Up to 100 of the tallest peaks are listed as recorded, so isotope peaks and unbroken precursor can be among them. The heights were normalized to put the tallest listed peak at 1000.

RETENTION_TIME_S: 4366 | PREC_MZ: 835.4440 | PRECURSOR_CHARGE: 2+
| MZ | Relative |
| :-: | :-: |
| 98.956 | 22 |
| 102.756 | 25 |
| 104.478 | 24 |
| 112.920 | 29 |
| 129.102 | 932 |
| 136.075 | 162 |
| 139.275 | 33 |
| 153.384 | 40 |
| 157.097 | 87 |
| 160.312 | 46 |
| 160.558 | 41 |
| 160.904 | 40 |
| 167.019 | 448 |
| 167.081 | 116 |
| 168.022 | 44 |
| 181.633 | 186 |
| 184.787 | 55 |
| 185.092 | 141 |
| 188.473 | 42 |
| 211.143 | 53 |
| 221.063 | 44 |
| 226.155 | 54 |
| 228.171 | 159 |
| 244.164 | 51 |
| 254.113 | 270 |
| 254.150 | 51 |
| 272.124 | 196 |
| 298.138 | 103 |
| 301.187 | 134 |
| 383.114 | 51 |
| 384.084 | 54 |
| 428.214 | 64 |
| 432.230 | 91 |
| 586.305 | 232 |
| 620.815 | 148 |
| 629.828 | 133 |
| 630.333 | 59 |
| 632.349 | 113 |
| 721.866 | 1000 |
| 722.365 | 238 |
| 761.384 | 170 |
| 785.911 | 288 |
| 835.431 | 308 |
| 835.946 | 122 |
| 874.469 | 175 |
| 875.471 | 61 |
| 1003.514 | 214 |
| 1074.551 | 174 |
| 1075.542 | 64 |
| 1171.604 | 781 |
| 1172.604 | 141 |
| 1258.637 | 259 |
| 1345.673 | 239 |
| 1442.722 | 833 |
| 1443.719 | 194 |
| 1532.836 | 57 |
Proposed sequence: VKPSSPAELESLMGPK
Probability: 95%
Modifications: none
Calculated monoisotopic mass: 1668.8757 Da
Error: -1.3 ppm
Share of listed intensity explained: 79%
Cleavages seen: 13 of 15
Residues whose order the peaks leave open: S11-L12, P15-K16
Interpreted peaks: 129.102 (y1-H2O+); 157.097 (internal PS-CO); 167.081 (internal PS-H2O); 185.092 (internal PS); 211.143 (b2-NH3+); 226.155 (y2-H2O+); 228.171 (b2+); 244.164 (y2+); 254.113 (internal PSS-H2O); 272.124 (internal PSS); 298.138 (internal PAE); 301.187 (y3+); 432.230 (y4+); 586.305 (y11++); 620.815 (y12-H2O++); 629.828 (y12++); 630.333 (y12++ isotope); 632.349 (y6+); 721.866 (y14++); 722.365 (y14++ isotope); 761.384 (y7+); 785.911 (y15++); 874.469 (y8+); 875.471 (y8+ isotope); 1003.514 (y9+); 1074.551 (y10+); 1171.604 (y11+); 1172.604 (y11+ isotope); 1258.637 (y12+); 1345.673 (y13+); 1442.722 (y14+); 1443.719 (y14+ isotope)

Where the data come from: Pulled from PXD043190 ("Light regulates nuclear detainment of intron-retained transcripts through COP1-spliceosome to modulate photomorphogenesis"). The material is from Arabidopsis thaliana. Conditions of this sample: genotype: DCS1 overexpression (YFP tag); treatment: immunoprecipitation bait DCS1 (YFP tag). Enzyme: trypsin. Instrument and fragmentation method: Orbitrap Fusion, HCD.